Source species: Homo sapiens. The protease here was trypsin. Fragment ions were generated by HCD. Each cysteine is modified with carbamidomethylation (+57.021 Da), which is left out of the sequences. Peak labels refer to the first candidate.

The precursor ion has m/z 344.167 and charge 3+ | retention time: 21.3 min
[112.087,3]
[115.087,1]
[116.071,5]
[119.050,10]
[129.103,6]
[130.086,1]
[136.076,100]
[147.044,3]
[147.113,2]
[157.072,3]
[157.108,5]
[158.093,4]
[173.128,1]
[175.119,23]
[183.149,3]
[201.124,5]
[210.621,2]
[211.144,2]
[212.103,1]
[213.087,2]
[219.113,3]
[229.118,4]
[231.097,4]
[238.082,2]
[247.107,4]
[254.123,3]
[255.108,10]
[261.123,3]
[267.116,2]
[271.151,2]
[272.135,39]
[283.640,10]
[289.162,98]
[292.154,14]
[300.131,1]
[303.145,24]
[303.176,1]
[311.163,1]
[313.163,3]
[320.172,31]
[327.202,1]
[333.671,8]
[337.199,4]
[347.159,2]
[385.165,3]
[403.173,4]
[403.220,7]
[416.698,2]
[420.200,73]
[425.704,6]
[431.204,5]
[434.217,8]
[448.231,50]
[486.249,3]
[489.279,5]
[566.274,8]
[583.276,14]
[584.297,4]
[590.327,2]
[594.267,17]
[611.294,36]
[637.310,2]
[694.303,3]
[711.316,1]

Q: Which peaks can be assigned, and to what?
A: immonium R-NH3 = 112.087, immonium Y = 136.076, y1-H2O = 157.108, y1-NH3 = 158.093, y1 = 175.119, y2-H2O = 271.151, y2-NH3 = 272.135, y2 = 289.162, b2-NH3 = 303.145, b2 = 320.172, y3-NH3 = 403.173, y3 = 420.200, y6-NH3++ = 425.704, b3-NH3 = 431.204, y6++ = 434.217, b3 = 448.231, b4-NH3 = 594.267, b4 = 611.294, y5-NH3 = 694.303

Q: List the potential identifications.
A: YRQYMNR
P(correct): 99%

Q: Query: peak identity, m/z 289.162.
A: m/z: 289.162 | Ion: y2 | Description: the last 2 residues (NR), charge 1+